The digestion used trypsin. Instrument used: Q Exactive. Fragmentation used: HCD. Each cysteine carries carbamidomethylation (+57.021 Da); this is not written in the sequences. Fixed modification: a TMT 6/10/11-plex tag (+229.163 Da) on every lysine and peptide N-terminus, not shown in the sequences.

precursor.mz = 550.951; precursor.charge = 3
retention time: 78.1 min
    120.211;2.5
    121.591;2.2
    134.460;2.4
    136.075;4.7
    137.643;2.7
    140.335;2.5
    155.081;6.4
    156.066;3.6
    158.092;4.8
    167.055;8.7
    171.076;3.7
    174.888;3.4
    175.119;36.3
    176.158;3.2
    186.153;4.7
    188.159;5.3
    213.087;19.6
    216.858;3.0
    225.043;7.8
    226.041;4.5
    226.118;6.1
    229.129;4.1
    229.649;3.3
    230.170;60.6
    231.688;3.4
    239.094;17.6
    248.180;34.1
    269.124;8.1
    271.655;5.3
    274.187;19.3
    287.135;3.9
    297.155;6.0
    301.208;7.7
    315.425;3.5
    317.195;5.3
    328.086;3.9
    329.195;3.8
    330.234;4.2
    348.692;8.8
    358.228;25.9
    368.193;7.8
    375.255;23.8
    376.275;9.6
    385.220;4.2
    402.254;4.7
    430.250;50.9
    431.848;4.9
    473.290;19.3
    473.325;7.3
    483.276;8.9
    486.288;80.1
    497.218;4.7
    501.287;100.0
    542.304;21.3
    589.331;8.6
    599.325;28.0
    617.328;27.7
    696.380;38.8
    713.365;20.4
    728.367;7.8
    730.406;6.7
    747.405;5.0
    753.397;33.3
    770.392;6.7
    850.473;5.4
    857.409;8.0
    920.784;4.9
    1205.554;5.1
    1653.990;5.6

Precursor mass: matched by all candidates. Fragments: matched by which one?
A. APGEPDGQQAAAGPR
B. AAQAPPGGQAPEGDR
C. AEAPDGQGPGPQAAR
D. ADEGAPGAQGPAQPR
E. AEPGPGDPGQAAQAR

C
Ion types: b and y; matched: 5 for A, 3 for B, 13 for C, 4 for D and 3 for E.

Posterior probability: 99%
Labelled peaks:
m/z 175.119: y(1)
m/z 317.195: y(3)
m/z 542.304: y(5)
m/z 271.655: y(5)^2
m/z 599.325: y(6)
m/z 696.380: y(7)
m/z 348.692: y(7)^2
m/z 753.397: y(8)
m/z 301.208: b(1)
m/z 430.250: b(2)
m/z 501.287: b(3)
m/z 713.365: b(5)
m/z 770.392: b(6)
m/z 158.092: y(1)-17
m/z 229.129: y(2)-17
m/z 483.276: b(3)-18
m/z 402.254: a(2)
m/z 473.290: a(3)
m/z 155.081: internal GP
m/z 213.087: internal PD
m/z 226.118: internal PQ
m/z 297.155: internal PQA
m/z 368.193: internal PQAA
m/z 230.170: whole tag